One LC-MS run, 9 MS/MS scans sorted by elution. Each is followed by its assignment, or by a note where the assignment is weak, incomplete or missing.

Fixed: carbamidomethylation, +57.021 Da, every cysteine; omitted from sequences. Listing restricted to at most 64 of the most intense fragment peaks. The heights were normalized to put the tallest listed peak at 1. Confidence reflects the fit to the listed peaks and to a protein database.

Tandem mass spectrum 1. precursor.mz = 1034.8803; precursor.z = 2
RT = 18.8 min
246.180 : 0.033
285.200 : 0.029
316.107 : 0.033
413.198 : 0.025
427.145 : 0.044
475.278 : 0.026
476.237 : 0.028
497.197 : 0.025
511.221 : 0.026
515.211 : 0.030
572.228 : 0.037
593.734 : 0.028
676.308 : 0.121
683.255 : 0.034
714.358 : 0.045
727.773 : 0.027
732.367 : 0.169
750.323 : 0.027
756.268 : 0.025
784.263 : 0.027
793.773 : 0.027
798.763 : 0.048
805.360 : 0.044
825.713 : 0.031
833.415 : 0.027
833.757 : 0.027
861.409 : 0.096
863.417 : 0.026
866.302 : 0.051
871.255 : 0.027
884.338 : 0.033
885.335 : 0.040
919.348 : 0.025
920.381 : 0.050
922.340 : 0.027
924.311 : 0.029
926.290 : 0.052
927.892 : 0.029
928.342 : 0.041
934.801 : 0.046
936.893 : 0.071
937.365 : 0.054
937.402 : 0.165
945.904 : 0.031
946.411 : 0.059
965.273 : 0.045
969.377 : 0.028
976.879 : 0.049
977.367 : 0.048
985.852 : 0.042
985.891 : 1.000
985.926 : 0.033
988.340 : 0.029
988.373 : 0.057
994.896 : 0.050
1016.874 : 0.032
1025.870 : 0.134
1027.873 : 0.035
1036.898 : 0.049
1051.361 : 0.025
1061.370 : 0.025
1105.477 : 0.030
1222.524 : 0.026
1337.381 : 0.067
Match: KRS(ph)DDS(ph)DEDEPCAISGK (0.90)
Modified residues: phosphorylation on S3 and phosphorylation on S6
Protein's organism: Homo sapiens
Measured neutral mass: 2067.746 Da
Interpreted peaks:
- b2+, 285.200
- y7-H2O+, 714.358
- y7+, 732.367
- b13-H3PO4++, 784.263
- y8+, 861.409
- b7-H3PO4+, 866.302
- b15-H2O++, 924.311
- prec-H3PO4++, 985.891
- prec-H2O++, 1025.870
- y10+, 1105.477
- b10+, 1337.381

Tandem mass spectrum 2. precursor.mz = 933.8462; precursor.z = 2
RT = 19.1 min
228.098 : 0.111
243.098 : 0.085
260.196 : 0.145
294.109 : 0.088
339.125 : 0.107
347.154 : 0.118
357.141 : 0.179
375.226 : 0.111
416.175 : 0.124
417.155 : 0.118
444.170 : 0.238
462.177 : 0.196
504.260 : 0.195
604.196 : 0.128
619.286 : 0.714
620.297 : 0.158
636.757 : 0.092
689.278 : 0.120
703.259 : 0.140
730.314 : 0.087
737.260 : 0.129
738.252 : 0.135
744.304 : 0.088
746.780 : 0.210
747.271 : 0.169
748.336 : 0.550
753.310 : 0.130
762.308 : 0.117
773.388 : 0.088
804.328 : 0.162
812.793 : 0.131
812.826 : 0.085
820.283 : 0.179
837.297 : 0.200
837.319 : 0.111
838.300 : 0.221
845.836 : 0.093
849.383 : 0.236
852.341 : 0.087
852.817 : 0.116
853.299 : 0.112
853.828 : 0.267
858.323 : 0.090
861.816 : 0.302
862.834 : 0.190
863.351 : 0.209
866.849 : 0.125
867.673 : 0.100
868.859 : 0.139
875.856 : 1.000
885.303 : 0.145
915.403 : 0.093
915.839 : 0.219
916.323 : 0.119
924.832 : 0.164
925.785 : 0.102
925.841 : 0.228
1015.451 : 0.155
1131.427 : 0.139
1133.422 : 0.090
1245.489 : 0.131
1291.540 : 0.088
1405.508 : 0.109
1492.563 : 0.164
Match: GSTESCNT(ph)TTEDEDLK (0.65); alternatively GSTESCNTT(ph)TEDEDLK (0.30)
Protein's organism: Homo sapiens
Measured neutral mass: 1865.678 Da
Interpreted peaks (best match):
- b3-H2O+, 228.098
- y2+, 260.196
- b4-H2O+, 357.141
- y3+, 375.226
- b5-H2O+, 444.170
- b5+, 462.177
- y4+, 504.260
- b6-H2O+, 604.196
- y5+, 619.286
- y11++, 703.259
- y6-H2O+, 730.314
- y12-NH3++, 738.252
- y12++, 746.780
- y6+, 748.336
- y13-H3PO4++, 762.308
- y14-H3PO4++, 812.826
- y7+, 849.383
- y14-H2O++, 852.817
- y14-NH3++, 853.299
- y14++, 861.816
- prec-H2O++, 924.832
- y9+, 1131.427
- y10+, 1245.489
- y11+, 1405.508
- y12+, 1492.563

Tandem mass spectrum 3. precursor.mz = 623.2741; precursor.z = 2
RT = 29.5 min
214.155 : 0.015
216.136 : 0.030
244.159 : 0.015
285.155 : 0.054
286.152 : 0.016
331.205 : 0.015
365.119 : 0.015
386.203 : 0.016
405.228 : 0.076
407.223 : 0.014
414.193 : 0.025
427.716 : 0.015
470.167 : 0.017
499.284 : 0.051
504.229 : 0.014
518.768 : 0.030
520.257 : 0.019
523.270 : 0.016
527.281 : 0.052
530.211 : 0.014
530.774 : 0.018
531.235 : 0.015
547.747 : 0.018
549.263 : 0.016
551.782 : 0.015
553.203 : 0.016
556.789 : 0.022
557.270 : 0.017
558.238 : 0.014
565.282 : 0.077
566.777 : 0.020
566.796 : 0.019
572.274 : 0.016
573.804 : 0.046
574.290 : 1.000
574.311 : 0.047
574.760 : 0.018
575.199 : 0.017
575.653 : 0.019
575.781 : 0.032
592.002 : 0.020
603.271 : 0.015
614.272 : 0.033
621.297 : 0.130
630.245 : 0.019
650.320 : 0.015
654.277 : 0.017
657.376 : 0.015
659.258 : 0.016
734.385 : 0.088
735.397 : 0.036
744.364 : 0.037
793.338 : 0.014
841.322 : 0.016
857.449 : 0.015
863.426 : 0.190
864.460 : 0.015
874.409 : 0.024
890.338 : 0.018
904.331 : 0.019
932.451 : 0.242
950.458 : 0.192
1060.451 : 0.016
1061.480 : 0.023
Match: SKS(ph)EITDMVR (0.65); alternatively S(ph)KSEITDMVR (0.30)
Protein's organism: Homo sapiens
Measured neutral mass: 1244.534 Da
Interpreted peaks (best match):
- b2+, 216.136
- b3-H3PO4+, 285.155
- b3-H2O+, 365.119
- y3+, 405.228
- b4-H3PO4+, 414.193
- y4+, 520.257
- b5-H3PO4+, 527.281
- y9-H3PO4++, 530.774
- prec-H3PO4++, 574.290
- prec-H2O++, 614.272
- y5+, 621.297
- y6+, 734.385
- b7+, 841.322
- y7+, 863.426
- b8-H3PO4+, 874.409
- y8-H3PO4+, 932.451

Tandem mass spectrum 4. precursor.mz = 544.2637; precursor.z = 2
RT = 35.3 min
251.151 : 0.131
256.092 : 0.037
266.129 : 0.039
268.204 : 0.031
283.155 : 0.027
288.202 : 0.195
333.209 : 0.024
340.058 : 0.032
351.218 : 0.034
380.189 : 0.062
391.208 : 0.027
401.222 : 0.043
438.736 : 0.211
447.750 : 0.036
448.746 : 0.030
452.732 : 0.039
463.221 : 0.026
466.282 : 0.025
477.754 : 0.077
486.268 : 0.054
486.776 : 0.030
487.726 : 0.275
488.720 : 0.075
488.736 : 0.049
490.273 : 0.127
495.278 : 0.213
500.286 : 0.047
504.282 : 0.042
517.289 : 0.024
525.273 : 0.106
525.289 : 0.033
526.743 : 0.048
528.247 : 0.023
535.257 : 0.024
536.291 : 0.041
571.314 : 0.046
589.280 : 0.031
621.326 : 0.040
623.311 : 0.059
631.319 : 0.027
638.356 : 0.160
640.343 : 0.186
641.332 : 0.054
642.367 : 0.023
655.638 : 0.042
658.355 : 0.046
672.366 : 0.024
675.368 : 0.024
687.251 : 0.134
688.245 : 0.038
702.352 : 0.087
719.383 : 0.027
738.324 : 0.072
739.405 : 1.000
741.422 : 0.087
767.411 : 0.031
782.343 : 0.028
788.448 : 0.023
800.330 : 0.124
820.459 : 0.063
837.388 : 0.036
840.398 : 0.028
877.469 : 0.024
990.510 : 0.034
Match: LHVS(ph)APDLR (0.99)
Modified residues: phosphorylation on S4
Protein's organism: Homo sapiens
Measured neutral mass: 1086.513 Da
Interpreted peaks:
- b2+, 251.151
- y2+, 288.202
- y8-H3PO4++, 438.736
- y8++, 487.726
- b5-H3PO4+, 490.273
- prec-H3PO4++, 495.278
- y4+, 500.286
- prec-H2O++, 535.257
- y5+, 571.314
- y6-H3PO4+, 640.343
- b7-H3PO4+, 702.352
- y6+, 738.324
- y7-H3PO4+, 739.405
- b7+, 800.330
- y7+, 837.388

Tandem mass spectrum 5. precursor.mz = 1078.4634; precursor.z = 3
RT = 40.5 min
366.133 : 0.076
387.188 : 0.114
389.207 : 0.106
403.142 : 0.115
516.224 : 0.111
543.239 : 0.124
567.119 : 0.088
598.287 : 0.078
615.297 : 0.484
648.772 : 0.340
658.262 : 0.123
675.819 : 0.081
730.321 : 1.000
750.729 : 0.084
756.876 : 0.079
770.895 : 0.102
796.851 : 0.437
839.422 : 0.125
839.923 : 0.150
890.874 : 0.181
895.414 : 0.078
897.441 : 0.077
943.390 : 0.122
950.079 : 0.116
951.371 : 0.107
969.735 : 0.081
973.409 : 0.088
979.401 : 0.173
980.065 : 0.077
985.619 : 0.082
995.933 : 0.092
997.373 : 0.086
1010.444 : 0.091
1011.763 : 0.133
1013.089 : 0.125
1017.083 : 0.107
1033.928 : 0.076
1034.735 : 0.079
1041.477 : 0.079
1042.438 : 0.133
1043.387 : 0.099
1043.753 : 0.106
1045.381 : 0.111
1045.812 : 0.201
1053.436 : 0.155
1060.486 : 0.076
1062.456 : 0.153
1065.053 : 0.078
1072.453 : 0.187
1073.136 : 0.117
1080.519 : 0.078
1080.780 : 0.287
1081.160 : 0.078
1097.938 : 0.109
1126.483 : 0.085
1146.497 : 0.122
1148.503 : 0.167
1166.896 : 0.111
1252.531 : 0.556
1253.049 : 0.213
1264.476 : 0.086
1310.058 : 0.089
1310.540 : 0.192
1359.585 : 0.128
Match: ALDSEVDPDPEGDLGMPAQPHS(ph)PTGEAQHR (0.80); alternatively ALDSEVDPDPEGDLGMPAQPHSPT(ph)GEAQHR (0.10)
Protein's organism: Homo sapiens
Measured neutral mass: 3232.368 Da
Interpreted peaks (best match):
- b4+, 387.188
- b5+, 516.224
- b6+, 615.297
- y11++, 648.772
- b7+, 730.321
- y14++, 796.851
- y16++, 890.874
- y18-H2O++, 995.933
- prec-H3PO4+++, 1045.812
- y9+, 1062.456
- prec-H2O+++, 1072.453
- y21++, 1146.497
- y23++, 1252.531
- y24++, 1310.058
- y25++, 1359.585

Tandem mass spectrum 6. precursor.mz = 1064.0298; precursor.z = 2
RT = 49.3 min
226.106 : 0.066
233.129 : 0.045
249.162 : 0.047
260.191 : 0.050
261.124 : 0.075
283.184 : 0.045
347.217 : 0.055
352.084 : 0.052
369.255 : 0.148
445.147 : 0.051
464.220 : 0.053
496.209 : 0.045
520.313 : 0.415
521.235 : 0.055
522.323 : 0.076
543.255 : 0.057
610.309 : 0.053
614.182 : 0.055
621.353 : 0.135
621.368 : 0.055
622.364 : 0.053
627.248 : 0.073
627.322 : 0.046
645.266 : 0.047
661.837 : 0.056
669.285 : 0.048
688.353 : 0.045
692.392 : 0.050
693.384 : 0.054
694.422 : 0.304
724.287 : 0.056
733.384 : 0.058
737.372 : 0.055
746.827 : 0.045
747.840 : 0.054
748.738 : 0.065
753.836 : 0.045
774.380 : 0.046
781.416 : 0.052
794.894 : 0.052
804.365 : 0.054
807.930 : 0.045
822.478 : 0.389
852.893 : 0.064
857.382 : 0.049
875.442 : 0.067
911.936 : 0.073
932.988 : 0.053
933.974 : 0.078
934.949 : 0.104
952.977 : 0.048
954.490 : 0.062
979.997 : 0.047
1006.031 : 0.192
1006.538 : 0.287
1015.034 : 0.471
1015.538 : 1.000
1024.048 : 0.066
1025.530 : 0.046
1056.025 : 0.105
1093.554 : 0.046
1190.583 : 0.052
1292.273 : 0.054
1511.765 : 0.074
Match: VIRPLDQPS(ph)SFDATPYIK (0.55); alternatively VIRPLDQPSS(ph)FDATPYIK (0.30)
Protein's organism: Homo sapiens
Measured neutral mass: 2126.045 Da
Interpreted peaks (best match):
- y2+, 260.191
- b3+, 369.255
- y4+, 520.313
- internal PS(ph)SFD, 614.182
- y5+, 621.368
- y6+, 692.392
- b6+, 694.422
- b13++, 753.836
- b14++, 804.365
- b7+, 822.478
- b15++, 852.893
- y8+, 954.490
- prec-H3PO4++, 1015.034
- prec-H3PO4++ 13C, 1015.538

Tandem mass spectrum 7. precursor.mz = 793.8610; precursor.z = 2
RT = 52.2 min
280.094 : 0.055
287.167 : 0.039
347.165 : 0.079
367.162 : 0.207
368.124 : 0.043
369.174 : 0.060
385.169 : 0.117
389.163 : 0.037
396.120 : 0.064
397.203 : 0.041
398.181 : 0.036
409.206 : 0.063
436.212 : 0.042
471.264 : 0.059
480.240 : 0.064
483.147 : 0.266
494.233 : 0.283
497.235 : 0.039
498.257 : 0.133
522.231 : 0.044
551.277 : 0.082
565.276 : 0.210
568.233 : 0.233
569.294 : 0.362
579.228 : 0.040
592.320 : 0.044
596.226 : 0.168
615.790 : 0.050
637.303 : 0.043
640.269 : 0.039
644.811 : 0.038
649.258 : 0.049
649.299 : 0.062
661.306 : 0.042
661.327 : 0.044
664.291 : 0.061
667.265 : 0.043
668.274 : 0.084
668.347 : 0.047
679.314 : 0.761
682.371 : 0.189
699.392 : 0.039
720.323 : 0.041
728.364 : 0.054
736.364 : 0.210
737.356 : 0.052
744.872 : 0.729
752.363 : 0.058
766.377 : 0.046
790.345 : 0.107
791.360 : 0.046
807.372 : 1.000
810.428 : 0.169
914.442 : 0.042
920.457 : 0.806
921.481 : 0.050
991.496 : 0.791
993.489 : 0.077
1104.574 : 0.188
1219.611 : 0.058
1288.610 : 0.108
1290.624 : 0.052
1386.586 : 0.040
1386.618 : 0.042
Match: TVS(ph)DLALQNAFGDR (0.75); alternatively T(ph)VSDLALQNAFGDR (0.20)
Protein's organism: Homo sapiens
Measured neutral mass: 1585.707 Da
Interpreted peaks (best match):
- y3+, 347.165
- b3+, 368.124
- b4-H3PO4+, 385.169
- b4+, 483.147
- y4+, 494.233
- b5-H3PO4+, 498.257
- y5+, 565.276
- a5+, 568.233
- b6-H3PO4+, 569.294
- b5+, 596.226
- y12-H3PO4++, 644.811
- b6-H2O+, 649.258
- y6-H2O+, 661.306
- b6+, 667.265
- y6+, 679.314
- b7-H3PO4+, 682.371
- prec-H3PO4++, 744.872
- y7-NH3+, 790.345
- y7+, 807.372
- b8-H3PO4+, 810.428
- y8+, 920.457
- y9+, 991.496
- y10+, 1104.574
- y11+, 1219.611
- y12-H3PO4+, 1288.610
- y12+, 1386.618

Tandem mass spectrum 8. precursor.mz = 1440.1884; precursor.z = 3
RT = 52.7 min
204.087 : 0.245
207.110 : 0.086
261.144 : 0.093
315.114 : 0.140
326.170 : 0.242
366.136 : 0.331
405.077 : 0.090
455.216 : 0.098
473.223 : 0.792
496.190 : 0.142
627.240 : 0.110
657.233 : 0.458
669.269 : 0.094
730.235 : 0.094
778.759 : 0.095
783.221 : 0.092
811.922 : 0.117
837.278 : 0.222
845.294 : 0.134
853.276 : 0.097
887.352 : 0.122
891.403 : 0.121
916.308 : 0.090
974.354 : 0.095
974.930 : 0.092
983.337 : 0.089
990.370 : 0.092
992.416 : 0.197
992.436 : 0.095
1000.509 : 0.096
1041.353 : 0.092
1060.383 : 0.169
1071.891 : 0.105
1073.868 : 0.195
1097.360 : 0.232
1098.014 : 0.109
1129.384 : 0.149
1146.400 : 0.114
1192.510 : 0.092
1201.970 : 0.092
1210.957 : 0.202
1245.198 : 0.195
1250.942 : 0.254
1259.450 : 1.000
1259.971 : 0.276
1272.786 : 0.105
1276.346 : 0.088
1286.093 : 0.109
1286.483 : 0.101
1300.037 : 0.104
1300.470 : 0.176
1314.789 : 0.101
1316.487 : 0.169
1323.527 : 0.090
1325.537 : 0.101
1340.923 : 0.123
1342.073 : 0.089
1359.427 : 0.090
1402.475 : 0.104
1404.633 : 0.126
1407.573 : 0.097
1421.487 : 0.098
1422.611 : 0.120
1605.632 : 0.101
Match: FSEM(ox)MNNMGGDEDVDLPEVDGADDDSQDS(ph)DDEKM(ox)PDLE (0.30); alternatively FSEMM(ox)NNMGGDEDVDLPEVDGADDDS(ph)QDSDDEKM(ox)PDLE (0.15); alternatively FSEM(ox)MNNMGGDEDVDLPEVDGADDDS(ph)QDSDDEKM(ox)PDLE (0.10); alternatively FSEMMNNM(ox)GGDEDVDLPEVDGADDDS(ph)QDSDDEKM(ox)PDLE (0.05)
Measured neutral mass: 4317.543 Da
Interpreted peaks (best match):
- a2+, 207.110
- y2+, 261.144
- internal DLP, 326.170
- y4-H2O+, 455.216
- y4+, 473.223
- b7-NH3+, 853.276
- b8-H2O+, 983.337
- y18-H3PO4++, 990.370
- y8+, 992.416
- b9-NH3+, 1041.353
- y20++, 1146.400
- y22-NH3++, 1250.942
- y22++, 1259.450

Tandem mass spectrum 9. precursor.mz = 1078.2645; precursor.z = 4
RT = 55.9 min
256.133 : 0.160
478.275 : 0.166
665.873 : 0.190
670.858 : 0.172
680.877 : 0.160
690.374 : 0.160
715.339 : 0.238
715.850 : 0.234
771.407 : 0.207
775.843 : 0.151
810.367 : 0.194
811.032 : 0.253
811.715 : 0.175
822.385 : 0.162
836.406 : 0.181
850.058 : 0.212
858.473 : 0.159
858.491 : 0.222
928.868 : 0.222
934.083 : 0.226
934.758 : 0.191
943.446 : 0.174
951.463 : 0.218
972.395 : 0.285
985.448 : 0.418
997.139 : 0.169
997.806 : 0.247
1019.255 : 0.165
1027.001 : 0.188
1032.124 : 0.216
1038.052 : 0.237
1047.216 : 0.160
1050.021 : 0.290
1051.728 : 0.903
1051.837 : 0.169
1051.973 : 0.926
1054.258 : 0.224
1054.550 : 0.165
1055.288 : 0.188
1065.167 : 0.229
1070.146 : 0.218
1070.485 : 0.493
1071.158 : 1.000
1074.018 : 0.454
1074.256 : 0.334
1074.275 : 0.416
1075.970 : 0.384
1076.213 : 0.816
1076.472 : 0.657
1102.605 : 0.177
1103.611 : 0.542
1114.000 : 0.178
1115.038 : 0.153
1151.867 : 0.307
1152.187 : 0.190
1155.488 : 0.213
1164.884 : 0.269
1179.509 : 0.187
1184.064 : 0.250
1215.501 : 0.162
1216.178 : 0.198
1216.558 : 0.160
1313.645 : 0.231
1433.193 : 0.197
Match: (ac)-AQVLHVPAPFPGTPGPASPPAFPAKDPDPPY(ph)SVETPYGYR (0.15); alternatively (ac)-AQVLHVPAPFPGTPGPASPPAFPAKDPDPPYSVETPYGY(ph)R (0.10); alternatively (ac)-AQVLHVPAPFPGTPGPASPPAFPAKDPDPPYSVETPY(ph)GYR (0.10); alternatively (ac)-AQVLHVPAPFPGTPGPASPPAFPAKDPDPPYSVET(ph)PYGYR (0.05)
Measured neutral mass: 4309.029 Da
Interpreted peaks (best match):
- b9++, 478.275
- b13-NH3++, 670.858
- b8+, 858.491
- y30+++, 1070.146
- y30+++ 13C, 1070.485
- prec-NH3++++, 1074.018
- prec-NH3++++ 13C, 1074.275
- b10+, 1102.605

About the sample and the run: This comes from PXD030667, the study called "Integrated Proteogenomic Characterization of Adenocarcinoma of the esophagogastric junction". This one is from Homo sapiens. The protease used was trypsin. Instrument: autoflex.